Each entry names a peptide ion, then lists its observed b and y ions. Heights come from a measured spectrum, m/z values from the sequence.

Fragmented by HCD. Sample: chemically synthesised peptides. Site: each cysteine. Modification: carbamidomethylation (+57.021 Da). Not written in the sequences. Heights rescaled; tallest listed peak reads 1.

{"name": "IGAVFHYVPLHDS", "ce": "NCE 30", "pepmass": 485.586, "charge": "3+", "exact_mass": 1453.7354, "peakList": [[106.050, 0.09, "y1"], [171.113, 0.31, "b2"], [221.077, 0.05, "y2"], [242.150, 0.07, "b3"], [284.640, 0.02, "y5²⁺"], [313.176, 0.03, "b6²⁺"], [341.218, 0.02, "b4"], [358.136, 0.63, "y3"], [394.708, 0.02, "b7²⁺"], [471.220, 0.06, "y4"], [484.235, 0.34, "y8²⁺"], [557.769, 0.24, "y9²⁺"], [568.273, 0.91, "y5"], [607.304, 0.09, "y10²⁺"], [617.840, 0.05, "b11²⁺"], [625.346, 0.04, "b6"], [642.822, 0.17, "y11²⁺"], [667.341, 0.22, "y6"], [671.333, 1.00, "y12²⁺"], [788.409, 0.03, "b7"], [830.404, 0.23, "y7"], [887.477, 0.03, "b8"], [967.463, 0.15, "y8"], [984.530, 0.35, "b9"], [1114.532, 0.05, "y9"]]}

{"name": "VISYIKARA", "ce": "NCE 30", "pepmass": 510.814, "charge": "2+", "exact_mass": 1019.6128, "peakList": [[213.160, 0.28, "b2"], [246.156, 0.02, "y2"], [279.690, 0.02, "y5²⁺"], [300.192, 0.09, "b3"], [317.193, 0.07, "y3"], [361.221, 0.08, "y6²⁺"], [404.737, 0.70, "y7²⁺"], [445.288, 0.19, "y4"], [461.279, 0.31, "y8²⁺"], [463.255, 0.03, "b4"], [466.290, 0.04, "b8²⁺"], [558.372, 0.20, "y5"], [721.436, 0.14, "y6"], [808.468, 1.00, "y7"], [921.552, 0.04, "y8"]]}

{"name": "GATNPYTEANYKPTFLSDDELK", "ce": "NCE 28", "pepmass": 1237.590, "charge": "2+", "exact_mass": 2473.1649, "peakList": [[129.066, 0.01, "b2"], [147.113, 0.10, "y1"], [230.114, 0.06, "b3"], [260.197, 0.22, "y2"], [344.156, 0.18, "b4"], [389.239, 0.18, "y3"], [441.209, 0.09, "b5"], [504.266, 0.34, "y4"], [604.273, 0.09, "b6"], [619.293, 0.12, "y5"], [705.320, 0.10, "b7"], [706.325, 0.41, "y6"], [819.409, 0.15, "y7"], [820.912, 0.04, "y14²⁺"], [834.363, 0.13, "b8"], [905.400, 0.18, "b9"], [935.957, 0.04, "y16²⁺"], [966.478, 0.13, "y8"], [1019.443, 0.09, "b10"], [1066.015, 0.22, "y18²⁺"], [1067.526, 0.49, "y9"], [1107.995, 0.04, "b20²⁺"], [1164.578, 1.00, "y10"], [1182.506, 0.12, "b11"], [1292.673, 0.25, "y11"], [1310.601, 0.07, "b12"], [1407.654, 0.04, "b13"], [1455.737, 0.07, "y12"], [1569.780, 0.15, "y13"], [1640.817, 0.10, "y14"], [1769.859, 0.12, "y15"], [1870.907, 0.04, "y16"]]}

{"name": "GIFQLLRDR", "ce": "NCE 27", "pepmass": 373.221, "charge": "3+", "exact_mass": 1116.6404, "peakList": [[171.113, 0.04, "b2"], [175.119, 0.07, "y1"], [400.741, 0.10, "y6²⁺"], [474.275, 1.00, "y7²⁺"]]}

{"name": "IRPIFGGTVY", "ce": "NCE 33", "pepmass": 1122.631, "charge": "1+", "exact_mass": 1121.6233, "peakList": [[270.192, 0.64, "b2"], [480.329, 0.14, "b4"], [627.398, 0.18, "b5"], [643.309, 0.23, "y6"], [684.419, 0.17, "b6"], [741.441, 0.15, "b7"], [842.488, 0.18, "b8"], [853.445, 1.00, "y8"], [941.557, 0.53, "b9"], [1009.547, 0.14, "y9"]]}

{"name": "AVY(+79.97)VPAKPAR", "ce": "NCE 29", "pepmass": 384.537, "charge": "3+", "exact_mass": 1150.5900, "peakList": [[171.113, 0.08, "b2"], [172.108, 0.03, "y3²⁺"], [175.119, 0.09, "y1"], [236.156, 0.02, "y4²⁺"], [246.156, 0.03, "y2"], [320.200, 1.00, "y6²⁺"], [343.209, 0.48, "y3"], [369.735, 0.09, "y7²⁺"], [414.142, 0.14, "b3"], [471.304, 0.14, "y4"], [491.250, 0.15, "y8²⁺"], [513.211, 0.06, "b4"], [540.784, 0.06, "y9²⁺"], [542.341, 0.15, "y5"], [610.264, 0.02, "b5"], [639.394, 0.77, "y6"], [738.462, 0.05, "y7"], [981.492, 0.01, "y8"]]}

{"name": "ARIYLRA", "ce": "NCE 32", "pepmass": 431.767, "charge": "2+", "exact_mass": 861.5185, "peakList": [[228.146, 0.05, "b2"], [246.156, 0.01, "y2"], [341.230, 0.03, "b3"], [359.240, 0.03, "y3"], [387.243, 0.05, "b6²⁺"], [396.248, 1.00, "y6²⁺"], [504.293, 0.11, "b4"], [522.303, 0.13, "y4"], [617.377, 0.10, "b5"], [635.388, 0.22, "y5"]]}

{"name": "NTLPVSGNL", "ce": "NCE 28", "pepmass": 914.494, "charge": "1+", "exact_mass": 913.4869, "peakList": [[216.098, 0.08, "b2"], [329.182, 0.10, "b3"], [390.198, 0.09, "y4"], [426.235, 0.05, "b4"], [525.303, 0.03, "b5"], [586.320, 1.00, "y6"], [669.357, 0.02, "b7"], [699.404, 0.11, "y7"], [783.400, 0.02, "b8"]]}